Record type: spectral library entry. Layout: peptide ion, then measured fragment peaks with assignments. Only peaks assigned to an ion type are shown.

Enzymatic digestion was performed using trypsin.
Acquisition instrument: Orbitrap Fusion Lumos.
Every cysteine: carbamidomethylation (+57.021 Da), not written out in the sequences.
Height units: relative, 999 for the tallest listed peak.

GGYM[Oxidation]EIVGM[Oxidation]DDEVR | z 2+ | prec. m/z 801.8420
136.0761 696 imm Y
175.1198 775 y1
274.1901 211 y2
278.1164 497 b3
390.1734 168 internal M[Oxidation]EI
403.2326 371 y3
425.1529 206 b4
490.1975 179 b5-CH4SO
518.2632 211 y4
603.2803 137 b6-CH4SO
633.2917 124 y5
773.3519 853 y7-CH4SO
837.3530 679 y7
872.4225 999 y8-CH4SO
936.4220 713 y8
985.5077 394 y9-CH4SO
1049.5103 211 y9
1114.5520 275 y10-CH4SO
1178.5637 137 y10
Chance of being right: 99%

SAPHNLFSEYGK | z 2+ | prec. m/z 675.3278
120.0805 138 imm F
129.1021 999 y1-H2O
130.0860 197 y1-NH3
131.0812 176 a2
136.0756 600 imm Y
147.1127 351 y1
159.0761 117 b2
186.1242 120 y2-H2O
204.1345 315 y2
349.1623 113 internal PHN
367.1990 313 y3
547.7682 283 y9²⁺
548.2664 348 y9²⁺ isotope
583.2738 160 y5
596.2946 236 y10²⁺
730.3417 182 y6
843.4227 150 y7
957.4666 335 y8
958.4616 369 y8 isotope
965.4493 131 b9-H2O
1094.5387 135 y9
1095.5330 174 y9 isotope
Chance of being right: 99%

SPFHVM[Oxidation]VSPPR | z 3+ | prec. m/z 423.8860
120.0808 999 imm F
157.0975 208 a2
175.1191 669 y1
185.0920 153 b2
272.1724 265 y2
358.1651 116 b6²⁺
369.2256 775 y3
382.1887 211 internal PFH
456.2577 456 y4
469.2220 89 b4
469.7494 232 y8²⁺
543.2840 142 y9²⁺
555.3268 297 y5
568.2872 114 b5
638.3641 300 y6-CH4SO
702.3650 154 y6
737.4304 299 y7-CH4SO
801.4283 134 y7
Chance of being right: 99%